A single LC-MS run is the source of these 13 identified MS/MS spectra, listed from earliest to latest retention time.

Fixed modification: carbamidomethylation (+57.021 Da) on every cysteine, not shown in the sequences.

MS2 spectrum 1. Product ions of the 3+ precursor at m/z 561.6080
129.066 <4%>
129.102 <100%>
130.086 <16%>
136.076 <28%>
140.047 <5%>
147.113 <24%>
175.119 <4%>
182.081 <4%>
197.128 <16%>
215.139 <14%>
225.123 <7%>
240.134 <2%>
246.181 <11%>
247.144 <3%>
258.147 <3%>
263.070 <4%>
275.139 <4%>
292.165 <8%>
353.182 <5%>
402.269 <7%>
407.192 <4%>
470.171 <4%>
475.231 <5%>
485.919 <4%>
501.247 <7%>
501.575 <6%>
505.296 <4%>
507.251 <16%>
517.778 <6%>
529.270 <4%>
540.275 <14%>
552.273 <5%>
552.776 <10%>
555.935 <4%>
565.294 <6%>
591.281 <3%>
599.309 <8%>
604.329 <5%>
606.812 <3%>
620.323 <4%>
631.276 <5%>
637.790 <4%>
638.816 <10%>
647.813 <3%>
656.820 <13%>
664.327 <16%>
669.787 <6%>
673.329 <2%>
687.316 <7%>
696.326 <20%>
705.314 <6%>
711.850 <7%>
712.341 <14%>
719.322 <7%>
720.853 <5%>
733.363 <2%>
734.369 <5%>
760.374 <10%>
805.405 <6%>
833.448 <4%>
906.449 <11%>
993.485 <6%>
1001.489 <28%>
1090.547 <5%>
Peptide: YKDM(+15.99)KPGNESDGVVK (99%)
Mass error: +2.4 ppm; Matched intensity: 61%; Observed mass: 1681.802 Da
What each peak is:
y1-H2O 129.102
y1-NH3 130.086
imm Y 136.076
y1 147.113
y2 246.181
b2-NH3 275.139
b2 292.165
y4 402.269
b3 407.192
y10++ 501.247
y14+++ 507.251
precursor-CH4SO+++ 540.275
precursor-NH3+++ 555.935
y11++ 565.294
y6 604.329
y12-CH4SO++ 606.812
y12++ 638.816
y13-CH4SO++ 664.327
b12++ 669.787
y13-H2O++ 687.316
y13++ 696.326
b13++ 719.322
y14++ 760.374
y10 1001.489

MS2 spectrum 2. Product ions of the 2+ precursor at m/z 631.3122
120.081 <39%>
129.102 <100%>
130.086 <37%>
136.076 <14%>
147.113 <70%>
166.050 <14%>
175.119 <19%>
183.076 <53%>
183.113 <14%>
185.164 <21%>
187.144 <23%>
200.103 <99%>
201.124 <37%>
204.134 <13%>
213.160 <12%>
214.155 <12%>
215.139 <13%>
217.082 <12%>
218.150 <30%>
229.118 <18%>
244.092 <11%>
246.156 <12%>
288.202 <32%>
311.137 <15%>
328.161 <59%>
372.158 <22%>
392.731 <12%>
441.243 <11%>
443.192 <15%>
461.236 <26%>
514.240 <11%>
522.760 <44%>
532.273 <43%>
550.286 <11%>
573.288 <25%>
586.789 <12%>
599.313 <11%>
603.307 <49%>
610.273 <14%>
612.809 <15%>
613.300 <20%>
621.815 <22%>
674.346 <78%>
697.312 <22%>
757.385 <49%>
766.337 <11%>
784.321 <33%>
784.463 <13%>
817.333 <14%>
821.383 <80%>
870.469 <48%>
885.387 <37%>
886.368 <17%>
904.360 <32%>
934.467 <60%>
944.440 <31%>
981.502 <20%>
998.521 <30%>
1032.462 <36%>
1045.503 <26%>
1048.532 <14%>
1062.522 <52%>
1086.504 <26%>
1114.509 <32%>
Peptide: AQQLM(+15.99)AAANEAK (99%)
Mass error: -2.7 ppm; Matched intensity: 59%; Observed mass: 1260.610 Da
What each peak is:
y1-H2O 129.102
y1-NH3 130.086
y1 147.113
b2-NH3 183.076
b2 200.103
y2-NH3 201.124
y2 218.150
NE internal 244.092
b3-NH3 311.137
b3 328.161
b4 441.243
y4 461.236
y10-H2O++ 522.760
y5 532.273
y11-H2O++ 586.789
precursor-CH4SO++ 599.313
y6 603.307
y7 674.346
y8-CH4SO 757.385
y8 821.383
y9-CH4SO 870.469
y9 934.467
y10-CH4SO 998.521
y10-NH3 1045.503
y10 1062.522

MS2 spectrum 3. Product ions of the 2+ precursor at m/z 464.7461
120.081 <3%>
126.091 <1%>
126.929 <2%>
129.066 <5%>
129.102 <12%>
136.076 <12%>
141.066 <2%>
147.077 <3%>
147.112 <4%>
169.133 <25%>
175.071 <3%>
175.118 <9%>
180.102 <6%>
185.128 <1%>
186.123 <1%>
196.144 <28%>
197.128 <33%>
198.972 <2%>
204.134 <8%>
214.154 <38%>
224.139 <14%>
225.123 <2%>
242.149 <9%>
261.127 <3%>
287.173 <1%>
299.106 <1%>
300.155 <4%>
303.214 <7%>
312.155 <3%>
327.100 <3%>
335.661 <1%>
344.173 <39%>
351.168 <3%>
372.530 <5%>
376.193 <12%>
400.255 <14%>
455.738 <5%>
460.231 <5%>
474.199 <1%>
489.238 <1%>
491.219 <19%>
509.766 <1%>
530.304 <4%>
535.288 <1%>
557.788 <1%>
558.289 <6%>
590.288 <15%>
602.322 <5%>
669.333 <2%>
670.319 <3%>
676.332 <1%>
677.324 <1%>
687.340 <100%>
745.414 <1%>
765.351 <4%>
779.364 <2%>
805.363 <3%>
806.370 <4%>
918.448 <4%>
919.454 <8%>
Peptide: QLPVDNSR (99%)
Mass error: +0.3 ppm; Matched intensity: 64%; Observed mass: 927.478 Da
What each peak is:
PV-CO internal 169.133
y1 175.118
PV internal 197.128
a2 214.154
b2-H2O 224.139
b2-NH3 225.123
b2 242.149
PVD internal 312.155
y6-NH3++ 335.661
y6++ 344.173
y3 376.193
precursor-H2O++ 455.738
y4 491.219
b5-H2O 535.288
y5 590.288
y6-H2O 669.333
y6-NH3 670.319
y6 687.340

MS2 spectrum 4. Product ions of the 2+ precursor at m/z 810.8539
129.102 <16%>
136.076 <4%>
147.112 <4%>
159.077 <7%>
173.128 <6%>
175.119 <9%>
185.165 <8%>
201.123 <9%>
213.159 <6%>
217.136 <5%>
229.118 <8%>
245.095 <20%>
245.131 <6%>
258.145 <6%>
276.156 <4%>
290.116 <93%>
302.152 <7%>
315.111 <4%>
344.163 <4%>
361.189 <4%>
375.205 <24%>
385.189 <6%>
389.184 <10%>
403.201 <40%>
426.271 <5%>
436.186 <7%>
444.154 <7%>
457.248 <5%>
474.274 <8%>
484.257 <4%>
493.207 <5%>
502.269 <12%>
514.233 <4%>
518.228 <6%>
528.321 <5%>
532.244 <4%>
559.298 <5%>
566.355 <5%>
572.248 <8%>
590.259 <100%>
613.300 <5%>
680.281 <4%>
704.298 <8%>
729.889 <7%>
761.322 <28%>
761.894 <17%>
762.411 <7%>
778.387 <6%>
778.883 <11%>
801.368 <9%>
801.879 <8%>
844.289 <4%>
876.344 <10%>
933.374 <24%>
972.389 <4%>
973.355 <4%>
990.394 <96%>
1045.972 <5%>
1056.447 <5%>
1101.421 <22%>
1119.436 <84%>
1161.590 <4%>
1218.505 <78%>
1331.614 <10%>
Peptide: TGMIVEGGDGNPGCEK (99%)
Mass error: +0.8 ppm; Matched intensity: 79%; Observed mass: 1619.693 Da
What each peak is:
y1-H2O 129.102
y1 147.112
b2 159.077
IV-CO internal 185.165
VE-CO internal 201.123
IV internal 213.159
MI-CO internal 217.136
VE internal 229.118
MI internal 245.131
y2-H2O 258.145
y2 276.156
b3 290.116
GMI internal 302.152
PGC internal 315.111
a4 375.205
b4-H2O 385.189
b4 403.201
y3 436.186
PGCE internal 444.154
a5 474.274
b5-H2O 484.257
y4 493.207
b5 502.269
y5-H2O 572.248
y5 590.259
b6-H2O 613.300
y6 704.298
y7 761.322
y8 876.344
y9 933.374
y10-H2O 972.389
y10 990.394
y11-H2O 1101.421
y11 1119.436
y12 1218.505

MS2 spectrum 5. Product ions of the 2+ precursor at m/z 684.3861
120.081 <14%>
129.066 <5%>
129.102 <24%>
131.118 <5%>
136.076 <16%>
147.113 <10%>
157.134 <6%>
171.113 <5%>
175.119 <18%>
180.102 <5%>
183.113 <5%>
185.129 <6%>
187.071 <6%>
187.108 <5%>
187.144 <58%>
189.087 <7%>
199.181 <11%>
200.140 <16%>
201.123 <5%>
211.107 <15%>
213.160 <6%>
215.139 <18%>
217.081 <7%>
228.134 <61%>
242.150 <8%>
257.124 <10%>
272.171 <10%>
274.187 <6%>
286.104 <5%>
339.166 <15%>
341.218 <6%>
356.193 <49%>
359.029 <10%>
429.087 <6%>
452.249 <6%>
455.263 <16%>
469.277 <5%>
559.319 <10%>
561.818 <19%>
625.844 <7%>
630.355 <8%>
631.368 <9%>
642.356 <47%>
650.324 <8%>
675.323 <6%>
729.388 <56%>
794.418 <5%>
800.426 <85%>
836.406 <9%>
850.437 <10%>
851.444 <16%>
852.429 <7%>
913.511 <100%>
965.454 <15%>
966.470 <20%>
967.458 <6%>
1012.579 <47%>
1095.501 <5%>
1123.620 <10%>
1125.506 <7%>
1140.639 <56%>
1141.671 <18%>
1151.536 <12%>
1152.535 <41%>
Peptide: VQQVLASPGALER (99%)
Mass error: +0.6 ppm; Matched intensity: 59%; Observed mass: 1366.758 Da
What each peak is:
GA internal 129.066
LA-CO internal 157.134
y1 175.119
LA internal 185.129
a2 200.140
b2-NH3 211.107
VL internal 213.160
b2 228.134
GAL internal 242.150
QQ internal 257.124
b3-NH3 339.166
QVL internal 341.218
b3 356.193
b4 455.263
QQVL internal 469.277
y11-H2O++ 561.818
y12-H2O++ 625.844
y6 642.356
y7 729.388
y8 800.426
y9 913.511
y10 1012.579
y11-NH3 1123.620
y11 1140.639

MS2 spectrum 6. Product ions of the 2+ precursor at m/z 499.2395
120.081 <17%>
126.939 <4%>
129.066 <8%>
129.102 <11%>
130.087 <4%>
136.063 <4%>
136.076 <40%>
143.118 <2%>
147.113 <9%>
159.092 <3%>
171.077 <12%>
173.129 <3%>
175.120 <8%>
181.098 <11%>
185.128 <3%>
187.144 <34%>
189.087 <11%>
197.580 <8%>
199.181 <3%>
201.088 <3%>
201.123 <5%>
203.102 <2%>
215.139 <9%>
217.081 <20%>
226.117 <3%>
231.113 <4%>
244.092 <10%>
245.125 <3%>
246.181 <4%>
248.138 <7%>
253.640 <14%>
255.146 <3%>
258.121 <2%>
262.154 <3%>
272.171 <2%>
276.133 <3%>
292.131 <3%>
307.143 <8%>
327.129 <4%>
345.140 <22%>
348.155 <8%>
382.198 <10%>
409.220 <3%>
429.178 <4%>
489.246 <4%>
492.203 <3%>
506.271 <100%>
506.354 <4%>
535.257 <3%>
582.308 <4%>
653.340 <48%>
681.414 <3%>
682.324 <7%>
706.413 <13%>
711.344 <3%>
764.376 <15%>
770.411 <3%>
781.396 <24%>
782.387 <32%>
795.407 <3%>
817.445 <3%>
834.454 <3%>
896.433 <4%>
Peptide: TDQFPFSR (99%)
Mass error: -2.1 ppm; Matched intensity: 52%; Observed mass: 996.464 Da
What each peak is:
imm F 120.081
y1 175.120
a2 189.087
b2 217.081
DQ internal 244.092
y2-NH3 245.125
QF-CO internal 248.138
y4++ 253.640
y2 262.154
QF internal 276.133
b3-H2O 327.129
b3 345.140
y6-H2O++ 382.198
y3 409.220
y4-NH3 489.246
b4 492.203
y4 506.271
y5 653.340
y6-NH3 764.376
y6 781.396
y7 896.433

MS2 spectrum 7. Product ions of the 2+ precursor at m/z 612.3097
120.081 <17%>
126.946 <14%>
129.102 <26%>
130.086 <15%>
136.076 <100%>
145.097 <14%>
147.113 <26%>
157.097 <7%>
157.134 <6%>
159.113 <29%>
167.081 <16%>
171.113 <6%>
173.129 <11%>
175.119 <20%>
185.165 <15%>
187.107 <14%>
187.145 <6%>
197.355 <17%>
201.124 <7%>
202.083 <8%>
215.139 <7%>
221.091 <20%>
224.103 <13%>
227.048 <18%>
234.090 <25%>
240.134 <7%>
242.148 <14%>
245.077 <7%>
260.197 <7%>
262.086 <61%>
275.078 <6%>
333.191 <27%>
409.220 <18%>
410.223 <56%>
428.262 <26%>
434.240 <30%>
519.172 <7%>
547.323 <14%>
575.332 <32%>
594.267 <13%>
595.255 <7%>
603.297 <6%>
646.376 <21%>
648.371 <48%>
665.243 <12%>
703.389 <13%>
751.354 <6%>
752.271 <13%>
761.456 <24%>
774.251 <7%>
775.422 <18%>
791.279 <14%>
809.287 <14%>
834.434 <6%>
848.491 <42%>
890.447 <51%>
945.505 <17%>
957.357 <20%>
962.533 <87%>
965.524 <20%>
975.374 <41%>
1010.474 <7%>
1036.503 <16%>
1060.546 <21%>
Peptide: YGIDEGTVELK (99%)
Mass error: -2.7 ppm; Matched intensity: 24%; Observed mass: 1222.605 Da
What each peak is:
y1-H2O 129.102
y1-NH3 130.086
imm Y 136.076
y1 147.113
b2 221.091
y2 260.197
precursor-H2O++ 603.297
y6 646.376
y7 775.422
y8 890.447
y10 1060.546

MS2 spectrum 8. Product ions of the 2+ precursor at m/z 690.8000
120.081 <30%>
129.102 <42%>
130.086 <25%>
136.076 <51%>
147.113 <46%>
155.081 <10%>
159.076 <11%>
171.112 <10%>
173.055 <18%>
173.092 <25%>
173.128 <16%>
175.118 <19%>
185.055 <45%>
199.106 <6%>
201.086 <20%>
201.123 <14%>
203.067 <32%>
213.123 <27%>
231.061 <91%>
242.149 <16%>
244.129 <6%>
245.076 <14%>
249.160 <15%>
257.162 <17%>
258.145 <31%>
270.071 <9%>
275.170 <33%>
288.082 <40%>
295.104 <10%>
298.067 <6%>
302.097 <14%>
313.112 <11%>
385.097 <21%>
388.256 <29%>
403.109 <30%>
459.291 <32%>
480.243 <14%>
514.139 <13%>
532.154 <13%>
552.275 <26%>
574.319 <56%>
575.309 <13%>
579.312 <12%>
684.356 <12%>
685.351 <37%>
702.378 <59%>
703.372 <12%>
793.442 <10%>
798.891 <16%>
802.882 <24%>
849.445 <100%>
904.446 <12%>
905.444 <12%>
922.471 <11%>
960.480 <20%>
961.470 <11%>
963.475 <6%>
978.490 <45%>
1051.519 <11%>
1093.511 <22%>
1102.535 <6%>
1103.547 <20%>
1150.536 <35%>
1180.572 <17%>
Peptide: DDGDEFQDALQK (99%)
Mass error: +1.0 ppm; Matched intensity: 65%; Observed mass: 1379.585 Da
What each peak is:
imm F 120.081
y1-H2O 129.102
y1-NH3 130.086
y1 147.113
DG internal 173.055
a2 203.067
b2 231.061
LQ internal 242.149
DE internal 245.076
y2-H2O 257.162
y2-NH3 258.145
b3-H2O 270.071
y2 275.170
b3 288.082
GDE internal 302.097
b4-H2O 385.097
y3 388.256
b4 403.109
y4 459.291
b5-H2O 514.139
b5 532.154
y5 574.319
y6-NH3 685.351
y6 702.378
y7 849.445
y8-H2O 960.480
y8-NH3 961.470
y8 978.490
y9 1093.511
y10 1150.536

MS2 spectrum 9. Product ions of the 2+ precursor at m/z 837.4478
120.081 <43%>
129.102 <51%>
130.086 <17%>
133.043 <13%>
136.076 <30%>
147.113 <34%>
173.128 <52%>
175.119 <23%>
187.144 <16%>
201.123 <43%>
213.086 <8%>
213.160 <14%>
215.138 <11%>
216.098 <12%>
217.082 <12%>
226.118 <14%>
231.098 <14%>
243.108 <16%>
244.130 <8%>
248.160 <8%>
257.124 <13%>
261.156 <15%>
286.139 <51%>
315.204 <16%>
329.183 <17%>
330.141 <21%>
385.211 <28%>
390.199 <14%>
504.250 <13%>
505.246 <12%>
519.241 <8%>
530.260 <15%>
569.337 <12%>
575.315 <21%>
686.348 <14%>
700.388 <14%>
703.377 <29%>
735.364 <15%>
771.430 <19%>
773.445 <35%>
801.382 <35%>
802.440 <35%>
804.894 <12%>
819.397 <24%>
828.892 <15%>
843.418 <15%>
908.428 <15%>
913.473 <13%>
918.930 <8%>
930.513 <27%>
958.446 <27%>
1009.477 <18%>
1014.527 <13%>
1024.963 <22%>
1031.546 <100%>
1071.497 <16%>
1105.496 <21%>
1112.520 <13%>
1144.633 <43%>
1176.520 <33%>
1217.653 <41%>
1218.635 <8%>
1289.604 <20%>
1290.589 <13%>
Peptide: SISNQITQVQNSLNK (99%)
Mass error: +4.0 ppm; Matched intensity: 40%; Observed mass: 1672.881 Da
What each peak is:
y1-H2O 129.102
y1-NH3 130.086
y1 147.113
a2 173.128
b2 201.123
y2-NH3 244.130
y2 261.156
TQV internal 329.183
SNQ internal 330.141
b5 530.260
y5 575.315
y6-NH3 686.348
y6 703.377
y7 802.440
y8-NH3 913.473
y8 930.513
y9-NH3 1014.527
y9 1031.546
y10 1144.633

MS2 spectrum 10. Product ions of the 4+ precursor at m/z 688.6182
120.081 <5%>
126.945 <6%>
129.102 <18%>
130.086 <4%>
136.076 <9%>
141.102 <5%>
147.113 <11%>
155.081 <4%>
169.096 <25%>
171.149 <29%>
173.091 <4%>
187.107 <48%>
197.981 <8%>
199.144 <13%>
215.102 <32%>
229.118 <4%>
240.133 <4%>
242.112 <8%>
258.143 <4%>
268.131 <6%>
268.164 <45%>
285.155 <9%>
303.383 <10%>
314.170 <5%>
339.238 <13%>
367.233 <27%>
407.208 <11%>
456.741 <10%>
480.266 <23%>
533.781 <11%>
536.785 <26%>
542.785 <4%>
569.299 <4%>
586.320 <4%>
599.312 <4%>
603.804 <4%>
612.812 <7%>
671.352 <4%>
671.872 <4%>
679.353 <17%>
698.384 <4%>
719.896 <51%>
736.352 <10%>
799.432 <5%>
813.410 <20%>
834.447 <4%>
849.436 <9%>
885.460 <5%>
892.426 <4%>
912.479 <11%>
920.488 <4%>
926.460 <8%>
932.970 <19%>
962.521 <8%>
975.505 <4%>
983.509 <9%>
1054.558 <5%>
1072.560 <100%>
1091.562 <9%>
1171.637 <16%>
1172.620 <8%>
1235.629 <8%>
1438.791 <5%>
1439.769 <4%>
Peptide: DVVEKNQVATASAPAVVPSGDKIGEAAK (90%)
Mass error: -0.5 ppm; Matched intensity: 75%; Observed mass: 2750.444 Da
What each peak is:
y1-H2O 129.102
y1-NH3 130.086
AP-CO internal 141.102
y1 147.113
AT-H2O internal 155.081
AP internal 169.096
VV-CO internal 171.149
AT internal 173.091
a2 187.107
VV internal 199.144
b2 215.102
VE internal 229.118
APA internal 240.133
PSG internal 242.112
EK internal 258.143
PAV internal 268.164
b3 314.170
PAVV internal 367.233
b7++ 407.208
b8++ 456.741
y15+++ 480.266
b10-H2O++ 533.781
y11++ 536.785
b10++ 542.785
b11-H2O++ 569.299
y12++ 586.320
b12-H2O++ 612.812
y15++ 719.896
b7 813.410
y18++ 834.447
b8 912.479
y20++ 920.488
y10 975.505
b9 983.509
y11-H2O 1054.558
y11 1072.560
y12 1171.637
y15 1438.791

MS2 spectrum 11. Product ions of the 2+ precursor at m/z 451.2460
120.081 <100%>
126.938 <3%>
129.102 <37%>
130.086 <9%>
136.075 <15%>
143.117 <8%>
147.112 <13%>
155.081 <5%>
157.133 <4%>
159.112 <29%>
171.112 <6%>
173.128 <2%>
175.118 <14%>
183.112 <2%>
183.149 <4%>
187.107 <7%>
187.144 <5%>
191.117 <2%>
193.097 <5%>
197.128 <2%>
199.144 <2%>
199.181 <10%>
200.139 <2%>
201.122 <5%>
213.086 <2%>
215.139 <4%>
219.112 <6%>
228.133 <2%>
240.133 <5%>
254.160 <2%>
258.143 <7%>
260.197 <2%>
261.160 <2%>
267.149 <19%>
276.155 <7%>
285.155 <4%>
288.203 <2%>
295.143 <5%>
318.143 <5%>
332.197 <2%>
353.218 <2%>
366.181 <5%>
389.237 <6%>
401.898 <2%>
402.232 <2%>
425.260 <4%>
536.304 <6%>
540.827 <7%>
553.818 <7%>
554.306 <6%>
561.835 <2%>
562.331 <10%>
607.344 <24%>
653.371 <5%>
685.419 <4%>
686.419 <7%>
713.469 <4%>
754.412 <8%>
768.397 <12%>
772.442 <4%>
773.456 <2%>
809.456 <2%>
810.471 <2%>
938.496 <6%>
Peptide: FFAFIEK (99%)
Mass error: +3.2 ppm; Matched intensity: 51%; Observed mass: 900.477 Da
What each peak is:
imm F 120.081
y1-H2O 129.102
y1-NH3 130.086
y1 147.112
FA-CO internal 191.117
FA internal 219.112
y2-H2O 258.143
FI internal 261.160
a2 267.149
y2 276.155
b2 295.143
AFI internal 332.197
b3 366.181
y3 389.237
y4 536.304
y5 607.344
y6 754.412

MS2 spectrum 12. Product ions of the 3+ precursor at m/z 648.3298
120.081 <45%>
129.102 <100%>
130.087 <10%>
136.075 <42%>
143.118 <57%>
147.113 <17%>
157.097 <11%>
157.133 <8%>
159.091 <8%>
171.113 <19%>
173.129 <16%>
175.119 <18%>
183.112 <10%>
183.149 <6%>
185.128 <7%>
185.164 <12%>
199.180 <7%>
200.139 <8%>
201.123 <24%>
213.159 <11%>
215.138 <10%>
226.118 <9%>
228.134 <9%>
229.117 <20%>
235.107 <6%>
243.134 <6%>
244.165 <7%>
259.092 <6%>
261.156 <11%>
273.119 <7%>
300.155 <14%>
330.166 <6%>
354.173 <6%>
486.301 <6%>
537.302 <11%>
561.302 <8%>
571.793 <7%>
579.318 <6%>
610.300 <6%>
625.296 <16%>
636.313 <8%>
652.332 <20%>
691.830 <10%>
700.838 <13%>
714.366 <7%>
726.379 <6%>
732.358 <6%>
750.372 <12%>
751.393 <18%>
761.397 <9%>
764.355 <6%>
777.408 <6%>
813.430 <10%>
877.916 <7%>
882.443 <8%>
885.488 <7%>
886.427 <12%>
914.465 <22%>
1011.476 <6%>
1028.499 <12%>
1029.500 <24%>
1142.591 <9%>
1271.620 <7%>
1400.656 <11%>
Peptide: GVSSASLEALNYVDYLNK (90%)
Mass error: -0.4 ppm; Matched intensity: 34%; Observed mass: 1941.968 Da
What each peak is:
a2 129.102
y1-NH3 130.087
imm Y 136.075
y1 147.113
b2 157.097
b3-H2O 226.118
y2 261.156
SLE internal 330.166
y4 537.302
y5 652.332
y6 751.393
y7 914.465
y8-NH3 1011.476
y8 1028.499
Probable second peptide in the scan: GLGNTVEEIDTSFFKER/3 at m/z 647.99, with b2 171.113, y1 175.119, b3 228.134, y6 813.430, y8 1029.500, y9 1142.591, y10 1271.620

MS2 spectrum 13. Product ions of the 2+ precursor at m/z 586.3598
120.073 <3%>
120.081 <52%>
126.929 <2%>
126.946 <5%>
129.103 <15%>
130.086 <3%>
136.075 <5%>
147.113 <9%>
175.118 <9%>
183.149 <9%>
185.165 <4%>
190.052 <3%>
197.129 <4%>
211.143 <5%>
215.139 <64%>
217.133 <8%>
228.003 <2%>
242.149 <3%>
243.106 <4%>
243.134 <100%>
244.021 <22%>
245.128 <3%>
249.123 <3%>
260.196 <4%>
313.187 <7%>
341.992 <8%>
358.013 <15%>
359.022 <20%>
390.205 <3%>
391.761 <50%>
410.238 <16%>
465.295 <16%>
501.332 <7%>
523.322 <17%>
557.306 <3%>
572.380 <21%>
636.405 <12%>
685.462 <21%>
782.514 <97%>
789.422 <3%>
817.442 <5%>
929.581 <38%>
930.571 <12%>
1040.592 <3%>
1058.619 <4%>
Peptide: LEFPLAQLLK (99%)
Mass error: +3.2 ppm; Matched intensity: 80%; Observed mass: 1170.705 Da
What each peak is:
imm F 120.081
y1-H2O 129.103
y1-NH3 130.086
y1 147.113
PL-CO internal 183.149
PL internal 211.143
a2 215.139
FP-CO internal 217.133
QL internal 242.149
b2 243.134
FP internal 245.128
y2 260.196
LAQ internal 313.187
b3 390.205
y7++ 391.761
PLAQ internal 410.238
y8++ 465.295
PLAQL internal 523.322
y5 572.380
PLAQLL internal 636.405
y6 685.462
y7 782.514
y8 929.581
y9 1058.619

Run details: Digest: trypsin. Fragmentation used: HCD.